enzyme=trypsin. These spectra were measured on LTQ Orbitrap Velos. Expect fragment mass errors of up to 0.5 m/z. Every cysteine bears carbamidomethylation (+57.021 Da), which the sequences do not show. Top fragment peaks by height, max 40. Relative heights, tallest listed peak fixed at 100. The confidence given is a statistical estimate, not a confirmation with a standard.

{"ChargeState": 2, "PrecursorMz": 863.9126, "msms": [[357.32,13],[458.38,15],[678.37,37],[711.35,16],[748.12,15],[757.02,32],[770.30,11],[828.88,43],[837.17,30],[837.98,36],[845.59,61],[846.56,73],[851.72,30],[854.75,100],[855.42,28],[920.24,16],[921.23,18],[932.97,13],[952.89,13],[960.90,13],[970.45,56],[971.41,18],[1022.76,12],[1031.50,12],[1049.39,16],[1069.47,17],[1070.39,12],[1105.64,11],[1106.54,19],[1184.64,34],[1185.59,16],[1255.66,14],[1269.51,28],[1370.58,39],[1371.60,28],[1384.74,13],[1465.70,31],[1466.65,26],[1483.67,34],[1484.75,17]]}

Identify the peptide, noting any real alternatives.
DVQEAS(+27.99)VYEGYTLPK
Est. probability: 0.90

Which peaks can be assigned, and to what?
357.32 → y_3
458.38 → y_4
678.37 → y_6
757.02 → y_13++
854.75 → p-H2O++
970.45 → y_8
971.41 → y_8 isotope
1031.50 → b_9-H2O
1049.39 → b_9
1069.47 → y_9
1070.39 → y_9 isotope
1106.54 → b_10
1184.64 → y_10
1185.59 → y_10 isotope
1255.66 → y_11
1269.51 → b_11
1370.58 → b_12
1371.60 → b_12 isotope
1384.74 → y_12
1465.70 → b_13-H2O
1483.67 → b_13
1484.75 → b_13 isotope